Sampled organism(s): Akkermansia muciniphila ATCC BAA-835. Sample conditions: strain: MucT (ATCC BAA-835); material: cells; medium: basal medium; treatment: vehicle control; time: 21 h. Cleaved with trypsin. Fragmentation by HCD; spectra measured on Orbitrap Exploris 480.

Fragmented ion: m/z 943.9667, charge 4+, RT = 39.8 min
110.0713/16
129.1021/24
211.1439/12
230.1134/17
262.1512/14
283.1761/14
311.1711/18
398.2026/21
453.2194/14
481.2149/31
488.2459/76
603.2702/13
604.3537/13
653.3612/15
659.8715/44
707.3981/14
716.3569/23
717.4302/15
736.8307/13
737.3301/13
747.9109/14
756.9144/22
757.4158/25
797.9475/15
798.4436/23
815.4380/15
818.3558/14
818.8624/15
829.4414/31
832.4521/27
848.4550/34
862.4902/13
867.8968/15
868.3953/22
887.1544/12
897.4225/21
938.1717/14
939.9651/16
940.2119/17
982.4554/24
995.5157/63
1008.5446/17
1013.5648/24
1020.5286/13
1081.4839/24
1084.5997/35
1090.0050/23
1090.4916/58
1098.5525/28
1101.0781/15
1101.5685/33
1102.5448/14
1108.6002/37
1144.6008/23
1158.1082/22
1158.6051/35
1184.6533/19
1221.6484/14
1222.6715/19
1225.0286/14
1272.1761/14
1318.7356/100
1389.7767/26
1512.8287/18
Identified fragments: 262.1512 y2 +SR, 488.2459 y4 +PE, 603.2702 y5 +D, 716.3569 y6 +L, 829.4414 y7 +L, 1013.5648 y9 +AI, 1084.5997 y10 +A, 797.9475 y15^2+, 481.2149 b5, 736.8307 b15^2+, 818.3558 b16^2+ +Y, 867.8968 b17^2+ +V, 1081.4839 b21-NH3^2+, 453.2194 a5, 230.1134 internal SAA, 398.2026 internal PGDK, 110.0713 imm H, 737.3301 b15^2+ M+1, 798.4436 y15^2+ M+1, 818.8624 b16^2+ M+1, 868.3953 b17^2+ M+1
Likeliest peptide: NSAAHPDTAAGLDHNYVLDSEPGDKIAAILLDPESR
Match probability: 90%
Elemental formula: C162H254N46O58
Neutral mass: 3771.838 Da
Order not shown by the fragments: N1-H5, P6-N15, L18-E21, P22-I26, A28-I29, P33-E34, S35-R36